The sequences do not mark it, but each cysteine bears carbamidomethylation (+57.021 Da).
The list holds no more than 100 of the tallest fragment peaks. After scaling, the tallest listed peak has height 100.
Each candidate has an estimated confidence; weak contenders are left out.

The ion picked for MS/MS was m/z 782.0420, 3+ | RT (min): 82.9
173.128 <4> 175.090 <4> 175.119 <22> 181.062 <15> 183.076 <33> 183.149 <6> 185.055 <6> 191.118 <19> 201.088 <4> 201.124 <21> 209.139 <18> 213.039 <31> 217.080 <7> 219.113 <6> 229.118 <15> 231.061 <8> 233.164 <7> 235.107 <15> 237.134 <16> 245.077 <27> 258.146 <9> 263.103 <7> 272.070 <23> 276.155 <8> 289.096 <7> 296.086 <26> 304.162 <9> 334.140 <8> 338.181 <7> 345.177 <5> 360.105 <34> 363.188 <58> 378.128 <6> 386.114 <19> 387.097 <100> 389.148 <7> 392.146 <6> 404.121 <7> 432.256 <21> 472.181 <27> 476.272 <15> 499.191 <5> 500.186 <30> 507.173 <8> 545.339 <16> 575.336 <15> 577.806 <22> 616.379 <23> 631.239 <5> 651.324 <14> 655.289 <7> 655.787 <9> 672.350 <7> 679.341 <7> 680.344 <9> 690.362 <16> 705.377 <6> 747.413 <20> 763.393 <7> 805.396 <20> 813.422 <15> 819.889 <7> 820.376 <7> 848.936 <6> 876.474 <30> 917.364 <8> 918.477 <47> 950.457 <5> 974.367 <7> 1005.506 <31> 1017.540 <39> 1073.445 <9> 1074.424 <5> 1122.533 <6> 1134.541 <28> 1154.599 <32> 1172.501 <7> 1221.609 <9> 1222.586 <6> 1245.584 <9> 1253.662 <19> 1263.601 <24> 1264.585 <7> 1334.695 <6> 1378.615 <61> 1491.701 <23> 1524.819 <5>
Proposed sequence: QCDLMATN[Deamidated]GVVHVIDDVISEK
Estimated confidence: good, 95%
Molecular formula: C98H162N26O36S2
Share of listed intensity explained: 49%
Bond coverage: 15 of 20
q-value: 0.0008
Neutral mass: 2343.104 Da
Labelled peaks: {"y2": 276.155, "y3": 363.188, "y4": 476.272, "y5": 575.336, "y6": 690.362, "y7": 805.396, "y8": 918.477, "y9": 1017.540, "y10": 1154.599, "y10^2": 577.806, "y11": 1253.662, "y13^2": 705.377, "y15^2": 813.422, "y16^2": 848.936, "b2": 289.096, "b3": 404.121, "y2-H2O": 258.146, "y3-H2O": 345.177, "y6-H2O": 672.350, "b2-NH3": 272.070, "b3-H2O": 386.114, "b3-NH3": 387.097, "b4-H2O": 499.191, "b4-NH3": 500.186, "b8-H2O": 917.364, "b9-H2O": 974.367, "b10-H2O": 1073.445, "b10-NH3": 1074.424, "b11-H2O": 1172.501, "b12-H2O^2": 655.289, "b12-NH3^2": 655.787, "internal IS-CO": 173.128, "internal IS": 201.124, "internal VH-CO": 209.139, "internal TN[Deamidated]": 217.080, "internal DL": 229.118, "internal DD": 231.061, "internal VH": 237.134, "internal CDL": 389.148}

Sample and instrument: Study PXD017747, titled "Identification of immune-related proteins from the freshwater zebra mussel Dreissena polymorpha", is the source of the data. The sample was prepared from Dreissena polymorpha. The peptides result from digestion with trypsin. The mass spectrometer was Q Exactive HF.